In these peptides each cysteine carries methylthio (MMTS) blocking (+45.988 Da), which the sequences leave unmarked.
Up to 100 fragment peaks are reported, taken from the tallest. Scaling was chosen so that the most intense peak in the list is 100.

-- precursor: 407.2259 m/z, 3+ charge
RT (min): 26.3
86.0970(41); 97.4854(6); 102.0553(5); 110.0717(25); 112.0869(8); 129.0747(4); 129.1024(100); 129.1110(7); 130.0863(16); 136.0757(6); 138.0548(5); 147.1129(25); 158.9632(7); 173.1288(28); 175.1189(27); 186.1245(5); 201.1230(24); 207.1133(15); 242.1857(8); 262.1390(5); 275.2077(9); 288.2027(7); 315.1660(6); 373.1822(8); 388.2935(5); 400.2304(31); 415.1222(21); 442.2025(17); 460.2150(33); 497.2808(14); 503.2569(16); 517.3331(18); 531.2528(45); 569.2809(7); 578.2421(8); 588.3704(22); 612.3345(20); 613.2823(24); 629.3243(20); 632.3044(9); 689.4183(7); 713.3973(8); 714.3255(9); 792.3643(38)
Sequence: RSESATAEIKK
How sure: 99%
Competing matches: n/a
Formula: C50H90N16O19; Calculated mass: 1218.6568 Da; Precursor mass error: -0.8 ppm; Matched intensity: 51%; Bonds covered: 8 of 10; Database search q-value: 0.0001; Protein match: Phosphatidylinositol 4-phosphate 5-kinase MSS4 (MSS4, P38994); Species: Saccharomyces cerevisiae; Observed mass: 1218.656 Da
Fragment ions: {"147.1129": "y1+", "275.2077": "y2+", "388.2935": "y3+", "517.3331": "y4+", "588.3704": "y5+", "689.4183": "y6+", "373.1822": "b3+", "460.2150": "b4+", "531.2528": "b5+", "632.3044": "b6+", "129.1024": "y1-H2O+", "130.0863": "y1-NH3+", "442.2025": "b4-H2O+", "129.1110": "a1+", "503.2569": "a5+", "86.0970": "immonium L/I", "102.0553": "immonium E", "112.0869": "immonium R-NH3"}

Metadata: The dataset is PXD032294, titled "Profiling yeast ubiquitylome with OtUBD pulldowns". Source species: Saccharomyces cerevisiae. Recorded for this sample: material: whole cell lysate, affinity pulldown eluate; medium: YPD; time: mid-exponential phase. Digested with trypsin. Measurements were performed with Q Exactive as the instrument.